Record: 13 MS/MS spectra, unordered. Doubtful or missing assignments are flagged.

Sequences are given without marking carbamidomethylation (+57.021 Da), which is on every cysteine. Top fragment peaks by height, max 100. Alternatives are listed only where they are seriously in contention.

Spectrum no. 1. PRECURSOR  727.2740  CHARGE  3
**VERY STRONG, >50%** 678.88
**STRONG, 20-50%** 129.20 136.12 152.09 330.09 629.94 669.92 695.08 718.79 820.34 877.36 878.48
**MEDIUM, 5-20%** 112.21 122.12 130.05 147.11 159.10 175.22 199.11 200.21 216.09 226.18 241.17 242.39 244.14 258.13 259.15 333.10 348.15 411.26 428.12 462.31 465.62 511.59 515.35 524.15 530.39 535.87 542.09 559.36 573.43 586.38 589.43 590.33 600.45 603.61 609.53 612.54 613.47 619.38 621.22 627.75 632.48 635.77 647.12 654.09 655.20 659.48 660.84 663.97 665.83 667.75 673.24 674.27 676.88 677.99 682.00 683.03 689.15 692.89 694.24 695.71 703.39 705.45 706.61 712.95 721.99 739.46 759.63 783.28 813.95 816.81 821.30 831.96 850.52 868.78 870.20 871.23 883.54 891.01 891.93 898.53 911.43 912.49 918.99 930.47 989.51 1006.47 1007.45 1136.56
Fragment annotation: y1 147.11, y3 333.10, y4 462.31, y5 590.33, y6 705.45, y7 820.34, y8 877.36, y9 1006.47, y16^2 911.43, b2 159.10, b3 258.13, y1-18 129.20, y10-18^2 559.36, p-98^3 695.08, y7 iso1 821.30, y8 iso1 878.48
Leading candidate: TGVTSTSDS[+79.9663]EEEGDDQEGEK
Confidence: 0.25
Not ruled out: TGVTSTS[+79.9663]DSEEEGDDQEGEK, probability 0.25; TGVTS[+79.9663]TSDSEEEGDDQEGEK, probability 0.20; TGVT[+79.9663]STSDSEEEGDDQEGEK, probability 0.15
These differ only in where the modification sits.

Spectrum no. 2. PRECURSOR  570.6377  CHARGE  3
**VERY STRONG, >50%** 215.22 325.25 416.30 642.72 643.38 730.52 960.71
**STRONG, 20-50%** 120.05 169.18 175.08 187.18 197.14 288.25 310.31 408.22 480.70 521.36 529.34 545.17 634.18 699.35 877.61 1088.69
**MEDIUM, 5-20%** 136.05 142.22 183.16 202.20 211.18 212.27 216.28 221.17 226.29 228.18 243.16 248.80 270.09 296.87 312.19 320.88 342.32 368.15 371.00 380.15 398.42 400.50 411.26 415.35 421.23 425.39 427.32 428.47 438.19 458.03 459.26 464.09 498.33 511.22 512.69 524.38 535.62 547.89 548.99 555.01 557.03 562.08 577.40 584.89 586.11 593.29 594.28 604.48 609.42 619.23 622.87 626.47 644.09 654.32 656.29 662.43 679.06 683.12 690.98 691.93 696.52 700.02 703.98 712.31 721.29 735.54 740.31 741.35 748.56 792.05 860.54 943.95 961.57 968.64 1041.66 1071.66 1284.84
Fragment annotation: y1 175.08, y2 288.25, y3 416.30, y4 529.34, y6 730.52, y7 877.61, y11^2 691.93, y12^2 748.56, b2 215.22, b4 425.39, b5 524.38, y3-18 398.42, y5-17 626.47, y9-18^2 584.89, y11-98 1284.84, b2-18 197.14, b3-18 310.31, b7-98 735.54, b7-18^2 408.22, a2 187.18, y9^2 or y10-98^2 594.28, y5 or y10^2 643.38, b12^2 or y6-18 712.31, imm. F 120.05
Leading candidate: ITIPVQT[+79.9663]FSNLQIR
Confidence: 0.98
Mods: phosphorylation on T7 | Residues whose order the peaks leave open: I1-T2, Q6-T7, S9-N10

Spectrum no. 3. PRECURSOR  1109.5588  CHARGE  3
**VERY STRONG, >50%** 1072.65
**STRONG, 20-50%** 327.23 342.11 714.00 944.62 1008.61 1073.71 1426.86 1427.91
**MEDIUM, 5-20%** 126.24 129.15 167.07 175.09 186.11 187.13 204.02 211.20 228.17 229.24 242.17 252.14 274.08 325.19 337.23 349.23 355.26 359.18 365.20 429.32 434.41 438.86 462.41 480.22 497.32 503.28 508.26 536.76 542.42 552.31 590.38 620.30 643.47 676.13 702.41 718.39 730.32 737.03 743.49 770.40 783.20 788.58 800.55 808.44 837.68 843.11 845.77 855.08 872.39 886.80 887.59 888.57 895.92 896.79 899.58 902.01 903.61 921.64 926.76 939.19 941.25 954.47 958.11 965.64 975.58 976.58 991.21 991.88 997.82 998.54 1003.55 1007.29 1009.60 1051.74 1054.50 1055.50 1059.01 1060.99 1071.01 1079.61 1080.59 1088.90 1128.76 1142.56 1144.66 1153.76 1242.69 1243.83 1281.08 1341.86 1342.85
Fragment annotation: y1 175.09, y3 359.18, y5 503.28, y6 590.38, y7 718.39, y10 975.58, y11 1072.65, y13 1242.69, y15 1426.86, y15^2 714.00, y19^2 895.92, b2 228.17, b5 542.42, b11 1128.76, y11-17 1055.50, b2-17 211.20, b3-17 325.19, b18-98^2 845.77, b19-98^2 902.01, b9 or y20^2 944.62, y10 iso1 976.58, y11 iso1 1073.71
Leading candidate: LNNLSPAPHLASGS[+79.9663]PPPGLPSGLPSGLQSGSPSR
Confidence: 0.70
Not ruled out: LNNLSPAPHLAS[+79.9663]GSPPPGLPSGLPSGLQSGSPSR, probability 0.15; LNNLS[+79.9663]PAPHLASGSPPPGLPSGLPSGLQSGSPSR, probability 0.10
These differ only in where the modification sits.

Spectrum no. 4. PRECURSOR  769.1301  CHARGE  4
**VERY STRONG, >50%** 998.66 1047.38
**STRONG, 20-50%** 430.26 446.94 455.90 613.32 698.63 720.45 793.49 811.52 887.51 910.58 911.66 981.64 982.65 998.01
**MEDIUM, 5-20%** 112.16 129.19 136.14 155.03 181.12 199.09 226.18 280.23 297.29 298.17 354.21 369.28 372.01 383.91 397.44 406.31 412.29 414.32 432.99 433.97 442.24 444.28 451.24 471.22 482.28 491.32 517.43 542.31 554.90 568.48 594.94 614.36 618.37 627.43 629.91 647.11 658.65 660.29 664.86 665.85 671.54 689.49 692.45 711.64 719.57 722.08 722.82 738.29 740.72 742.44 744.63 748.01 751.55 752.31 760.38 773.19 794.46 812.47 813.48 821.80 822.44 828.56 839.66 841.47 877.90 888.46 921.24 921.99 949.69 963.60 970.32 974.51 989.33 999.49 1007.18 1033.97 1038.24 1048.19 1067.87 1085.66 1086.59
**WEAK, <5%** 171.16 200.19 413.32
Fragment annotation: y4 430.26, y5 517.43, y6 618.37, y7 719.57, y9 887.51, y9^2 444.28, y11 1085.66, y19^2 970.32, y19^3 647.11, y20^2 998.66, y21^2 1047.38, y21^3 698.63, b6 542.31, b7 613.32, b9 811.52, b9^2 406.31, b10 910.58, b10^2 455.90, b11 981.64, b11^2 491.32, y1-18 129.19, y4-18 412.29, y20-98^2 949.69, y21-18^2 1038.24, b8-18 692.45, b11-18 963.60, b18^2 or b9-18 793.49, y19-98^2 or y18^2 921.24, b7 iso1 614.36, b9 iso1 812.47, y9 iso1 888.46, b11 iso1 982.65, y11 iso1 1086.59
Leading candidate: KAEAAAAPTVAPGPAQPGHVS[+79.9663]PTPATTSPGEK
Confidence: 0.95
Mods: phosphorylation on S21 | Residues whose order the peaks leave open: K1-A6, P8-T9, P14-S21, P22-T23, P24-A25, P29-K32

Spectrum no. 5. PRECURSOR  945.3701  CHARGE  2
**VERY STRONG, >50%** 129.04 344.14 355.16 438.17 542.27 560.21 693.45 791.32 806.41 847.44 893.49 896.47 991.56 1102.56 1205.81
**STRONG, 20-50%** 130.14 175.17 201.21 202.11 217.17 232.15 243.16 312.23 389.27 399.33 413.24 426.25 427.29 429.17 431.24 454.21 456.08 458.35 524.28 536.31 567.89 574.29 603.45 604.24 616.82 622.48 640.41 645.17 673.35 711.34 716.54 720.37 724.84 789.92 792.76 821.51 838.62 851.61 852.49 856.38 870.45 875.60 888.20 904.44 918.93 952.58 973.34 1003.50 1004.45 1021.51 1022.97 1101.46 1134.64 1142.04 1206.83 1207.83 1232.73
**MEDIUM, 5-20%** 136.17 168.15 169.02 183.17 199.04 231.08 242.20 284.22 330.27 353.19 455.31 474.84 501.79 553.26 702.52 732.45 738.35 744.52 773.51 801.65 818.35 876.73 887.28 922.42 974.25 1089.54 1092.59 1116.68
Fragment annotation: y1 175.17, y2 232.15, y3 399.33, y4 536.31, y6 738.35, y8 922.42, y9 1089.54, b2 231.08, b3 344.14, b4 431.24, b5 560.21, b6 673.35, y4-98 438.17, y5-98 553.26, y6-98 640.41, y7-98 711.34, y11-98^2 616.82, b5-18 542.27, b8-98 870.45, p-98^2 896.47
Leading candidate: DDISEIQS[+79.9663]LASDHS[+79.9663]GR
Confidence: 0.80
Not ruled out: DDISEIQSLAS[+79.9663]DHS[+79.9663]GR, probability 0.20
These differ only in where the modification sits.

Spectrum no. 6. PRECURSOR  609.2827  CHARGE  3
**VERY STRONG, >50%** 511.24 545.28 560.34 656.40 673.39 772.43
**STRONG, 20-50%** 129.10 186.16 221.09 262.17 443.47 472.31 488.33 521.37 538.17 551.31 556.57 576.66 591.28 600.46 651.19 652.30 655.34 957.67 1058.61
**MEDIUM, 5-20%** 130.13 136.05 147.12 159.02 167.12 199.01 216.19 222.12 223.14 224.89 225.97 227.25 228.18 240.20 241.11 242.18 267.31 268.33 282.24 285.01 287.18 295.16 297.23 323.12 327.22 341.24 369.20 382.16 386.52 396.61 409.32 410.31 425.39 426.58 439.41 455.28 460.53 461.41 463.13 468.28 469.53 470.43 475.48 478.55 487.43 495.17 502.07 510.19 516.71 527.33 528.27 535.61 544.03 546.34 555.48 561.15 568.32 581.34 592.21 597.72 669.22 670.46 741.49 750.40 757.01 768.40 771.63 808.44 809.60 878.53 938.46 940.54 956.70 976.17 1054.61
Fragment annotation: y1 147.12, y2 262.17, y4 488.33, y5 545.28, y6 673.39, y7 772.43, y9 957.67, y10 1058.61, b2 216.19, b4 511.24, b6 669.22, b7 768.40, b10 1054.61, y5-18 527.33, y6-18 655.34, b7-18 750.40, b5 or b11-18^2 568.32, y5 iso1 546.34
Leading candidate: NTS[+79.9663]KGTVTGQVQGPEDK
Confidence: 0.95
Mods: phosphorylation on S3 | Residues whose order the peaks leave open: N1-T2, S3-K4, G5-T6, G9-Q10, P14-E15

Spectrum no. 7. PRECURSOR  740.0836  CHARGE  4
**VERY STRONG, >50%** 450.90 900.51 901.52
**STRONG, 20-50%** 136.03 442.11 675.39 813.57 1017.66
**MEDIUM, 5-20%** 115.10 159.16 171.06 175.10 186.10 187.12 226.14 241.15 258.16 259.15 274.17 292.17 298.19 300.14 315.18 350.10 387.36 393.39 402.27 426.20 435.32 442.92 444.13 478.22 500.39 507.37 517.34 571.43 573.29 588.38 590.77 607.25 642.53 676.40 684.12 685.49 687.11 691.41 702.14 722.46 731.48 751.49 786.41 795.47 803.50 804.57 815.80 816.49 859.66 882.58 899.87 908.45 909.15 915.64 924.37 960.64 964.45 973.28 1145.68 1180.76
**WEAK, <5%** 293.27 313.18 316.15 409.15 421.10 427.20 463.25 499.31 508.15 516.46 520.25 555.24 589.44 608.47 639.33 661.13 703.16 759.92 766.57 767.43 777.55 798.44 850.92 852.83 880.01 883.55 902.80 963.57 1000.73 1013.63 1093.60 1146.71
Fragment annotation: y1 175.10, y3 402.27, y4 517.34, y5 588.38, y6 675.39, y7 803.50, y8 900.51, y8^2 450.90, y9 1013.63, b2 187.12, b3 350.10, b4 478.22, b5 607.25, b8 963.57, b13^2 815.80, b15^2 908.45, b16^2 973.28, y4-18 499.31, y4-17 500.39, y5-17 571.43, y7-17 786.41, b10-98 1145.68, b10-98^2 573.29, b14-98^2 795.47, b15-98^2 859.66, a2 159.16, imm. Y 136.03, y5 iso1 589.44, y6 iso1 676.40, y7 iso1 804.57, y8 iso1 901.52, b10-98 iso1 1146.71
Leading candidate: GEYQESLRS[+79.9663]LEEEGQELPQSADVQR
Confidence: 0.60
Not ruled out: GEYQES[+79.9663]LRSLEEEGQELPQSADVQR, probability 0.40
These differ only in where the modification sits.

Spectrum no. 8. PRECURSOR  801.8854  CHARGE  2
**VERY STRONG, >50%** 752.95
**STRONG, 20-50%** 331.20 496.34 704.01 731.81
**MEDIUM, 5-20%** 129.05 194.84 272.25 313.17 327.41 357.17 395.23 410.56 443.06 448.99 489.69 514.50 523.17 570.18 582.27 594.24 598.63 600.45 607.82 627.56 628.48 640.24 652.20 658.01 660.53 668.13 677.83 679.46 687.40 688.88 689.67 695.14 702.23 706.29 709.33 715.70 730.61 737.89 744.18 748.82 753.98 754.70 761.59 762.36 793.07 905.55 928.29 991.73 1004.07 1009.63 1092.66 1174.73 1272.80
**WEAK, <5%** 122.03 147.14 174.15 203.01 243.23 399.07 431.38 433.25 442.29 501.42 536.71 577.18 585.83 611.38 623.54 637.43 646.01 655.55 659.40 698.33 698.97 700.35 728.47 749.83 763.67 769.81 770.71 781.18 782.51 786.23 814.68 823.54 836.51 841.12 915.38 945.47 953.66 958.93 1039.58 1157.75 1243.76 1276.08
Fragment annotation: y1 147.14, y3 331.20, y6 600.45, y7 687.40, y10 1009.63, b5 594.24, b11 1157.75, b12 1272.80, y11-98 1092.66, b4-18 395.23, b5-98 496.34, b5-17 577.18, b9-98 905.55, b12-98 1174.73, p-98^2 752.95, p-18^2 793.07
Leading candidate: AANRT[+79.9663]PPKSPGDPSK
Confidence: 0.90
Not ruled out: AANRTPPKS[+79.9663]PGDPSK, probability 0.10
These differ only in where the modification sits.
Mods: phosphorylation on T5 | Residues whose order the peaks leave open: A1-T5, P6-K8, P10-G11, P13-S14

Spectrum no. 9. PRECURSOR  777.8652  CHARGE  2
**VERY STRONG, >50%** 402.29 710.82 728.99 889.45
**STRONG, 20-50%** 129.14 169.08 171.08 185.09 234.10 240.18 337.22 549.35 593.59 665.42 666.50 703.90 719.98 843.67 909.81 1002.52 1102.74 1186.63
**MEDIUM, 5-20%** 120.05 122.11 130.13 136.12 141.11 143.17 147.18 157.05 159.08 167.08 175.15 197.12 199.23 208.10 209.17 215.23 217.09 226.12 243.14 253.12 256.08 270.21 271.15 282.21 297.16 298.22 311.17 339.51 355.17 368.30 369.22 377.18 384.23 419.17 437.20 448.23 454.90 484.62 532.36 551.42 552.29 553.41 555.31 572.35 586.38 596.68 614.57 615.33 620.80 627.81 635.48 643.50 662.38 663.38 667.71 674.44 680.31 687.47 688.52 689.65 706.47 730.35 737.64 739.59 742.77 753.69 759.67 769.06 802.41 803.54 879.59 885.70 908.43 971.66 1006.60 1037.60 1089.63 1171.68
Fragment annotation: y1 147.18, y2 234.10, y4 402.29, y5 549.35, y6 662.38, y10 1102.74, y11^2 635.48, b2 185.09, y1-18 129.14, y4-18 384.23, y11-98 1171.68, b2-18 167.08, b4-98 355.17, b9-98 908.43, a2 157.05, y5-17 or b5-18 532.36, p-98^2 728.99, p-18^2 769.06, imm. F 120.05
Leading candidate: SPTS[+79.9663]PTQNLFPASK
Confidence: 0.85
Not ruled out: S[+79.9663]PTSPTQNLFPASK, probability 0.05
These differ only in where the modification sits.
Mods: phosphorylation on S4 | Residues whose order the peaks leave open: S1-P2, P5-N8, P11-A12

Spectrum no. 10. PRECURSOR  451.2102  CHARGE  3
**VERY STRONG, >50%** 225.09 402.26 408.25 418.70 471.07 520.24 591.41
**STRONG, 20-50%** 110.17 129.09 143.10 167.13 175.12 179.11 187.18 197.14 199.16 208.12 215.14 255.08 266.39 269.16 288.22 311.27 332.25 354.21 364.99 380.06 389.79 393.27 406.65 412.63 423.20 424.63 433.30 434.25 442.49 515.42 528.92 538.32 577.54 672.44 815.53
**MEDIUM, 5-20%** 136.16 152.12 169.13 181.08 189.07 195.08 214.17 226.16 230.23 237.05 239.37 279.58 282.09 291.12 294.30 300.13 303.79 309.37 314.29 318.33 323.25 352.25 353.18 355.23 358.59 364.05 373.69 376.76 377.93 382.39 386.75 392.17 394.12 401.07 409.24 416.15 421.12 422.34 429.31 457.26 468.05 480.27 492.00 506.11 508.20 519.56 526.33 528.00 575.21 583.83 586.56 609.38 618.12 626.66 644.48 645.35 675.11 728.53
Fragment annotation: y1 175.12, y2 288.22, y4 618.12, y7^2 457.26, b2 225.09, b5 526.33, b6^2 332.25, b10^3 393.27, y3-18 433.30, y4-98 520.24, y9-98^2 515.42, b8-98^2 402.26, a2 197.14, p-98^3 418.70, imm. H 110.17, imm. Y 136.16
Leading candidate: SHTLSHAS[+79.9663]YLR
Confidence: 0.50
Not ruled out: SHTLS[+79.9663]HASYLR, probability 0.45
These differ only in where the modification sits.

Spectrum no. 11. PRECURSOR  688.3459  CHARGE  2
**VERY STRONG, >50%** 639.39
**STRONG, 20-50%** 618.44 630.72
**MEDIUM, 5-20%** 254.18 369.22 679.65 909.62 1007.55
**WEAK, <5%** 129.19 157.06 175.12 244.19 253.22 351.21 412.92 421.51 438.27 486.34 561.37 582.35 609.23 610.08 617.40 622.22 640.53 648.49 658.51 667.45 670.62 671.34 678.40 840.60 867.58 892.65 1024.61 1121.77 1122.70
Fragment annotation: none
Leading candidate: not identified

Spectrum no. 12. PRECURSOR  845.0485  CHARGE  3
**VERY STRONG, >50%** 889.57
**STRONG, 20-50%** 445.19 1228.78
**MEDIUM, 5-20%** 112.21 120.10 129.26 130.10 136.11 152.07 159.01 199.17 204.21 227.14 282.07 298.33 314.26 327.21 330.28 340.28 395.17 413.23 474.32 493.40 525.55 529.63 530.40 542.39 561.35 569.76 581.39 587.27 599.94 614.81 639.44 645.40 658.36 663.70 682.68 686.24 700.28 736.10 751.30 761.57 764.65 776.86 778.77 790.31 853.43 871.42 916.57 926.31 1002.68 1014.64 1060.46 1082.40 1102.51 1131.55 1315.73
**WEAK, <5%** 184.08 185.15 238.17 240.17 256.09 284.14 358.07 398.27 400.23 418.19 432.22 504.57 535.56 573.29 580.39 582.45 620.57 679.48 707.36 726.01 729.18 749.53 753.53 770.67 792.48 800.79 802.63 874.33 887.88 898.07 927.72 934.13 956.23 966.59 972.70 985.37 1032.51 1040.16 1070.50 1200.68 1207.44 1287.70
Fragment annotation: y2 204.21, y3^2 152.07, y5 530.40, y6 645.40, y7 792.48, y8 889.57, y8^2 445.19, y9 1002.68, y11 1228.78, y11^2 614.81, y12 1315.73, y19^2 1102.51, b4 330.28, b7 679.48, b7^2 340.28, b10 1032.51, y1-18 129.26, b2-17 185.15, b5-18 413.23, y1-17 or b3^2 130.10, imm. F 120.10, imm. W 159.01
Leading candidate: NSGATFTEGS[+79.9663]WSPELPFDNIVGK
Confidence: 0.35
Not ruled out: NSGATFT[+79.9663]EGSWSPELPFDNIVGK, probability 0.30; NS[+79.9663]GATFTEGSWSPELPFDNIVGK, probability 0.15; NSGAT[+79.9663]FTEGSWSPELPFDNIVGK, probability 0.15
These differ only in where the modification sits.

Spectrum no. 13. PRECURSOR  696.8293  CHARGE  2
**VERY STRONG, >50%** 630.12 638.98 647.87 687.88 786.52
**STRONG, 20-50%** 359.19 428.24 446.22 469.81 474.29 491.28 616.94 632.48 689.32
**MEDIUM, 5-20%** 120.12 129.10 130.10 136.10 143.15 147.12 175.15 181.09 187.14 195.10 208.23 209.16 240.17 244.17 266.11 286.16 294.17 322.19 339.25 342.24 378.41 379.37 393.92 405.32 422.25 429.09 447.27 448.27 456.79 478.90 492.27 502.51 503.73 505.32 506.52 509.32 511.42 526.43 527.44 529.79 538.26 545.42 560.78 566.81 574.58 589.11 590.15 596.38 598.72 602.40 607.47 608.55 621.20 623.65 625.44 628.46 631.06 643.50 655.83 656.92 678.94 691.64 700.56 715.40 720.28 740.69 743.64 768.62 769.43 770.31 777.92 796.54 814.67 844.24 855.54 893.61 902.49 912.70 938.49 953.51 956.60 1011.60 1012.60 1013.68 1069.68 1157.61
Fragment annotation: y1 175.15, y3 359.19, y4 446.22, y5 545.42, y6 632.48, y7 689.32, y8 786.52, y8^2 393.92, y9 953.51, b3 339.25, b5 607.47, y2-18 244.17, y3-17 342.24, y8-17 769.43, y9-98 855.54, y10-98 956.60, y11-98 1069.68, b2-18 208.23, b3-17 322.19, b4-18 422.25, b5-98 509.32, b5-17 590.15, y4-18 or y9-98^2 428.24, p-98^2 647.87, p-18^2 687.88, y4 iso1 447.27, y8-17 iso1 770.31
Leading candidate: QPLTS[+79.9663]PGSVSPSR
Confidence: 0.95
Not ruled out: QPLT[+79.9663]SPGSVSPSR, probability 0.05
These differ only in where the modification sits.
Mods: phosphorylation on S5 | Residues whose order the peaks leave open: Q1-L3, P11-S12

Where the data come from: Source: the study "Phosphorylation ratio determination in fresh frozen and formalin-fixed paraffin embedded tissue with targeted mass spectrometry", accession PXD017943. Organism(s): Homo sapiens. Acquisition instrument: Orbitrap Fusion Lumos. Fragments were measured at unit resolution, so match them within 0.5 m/z.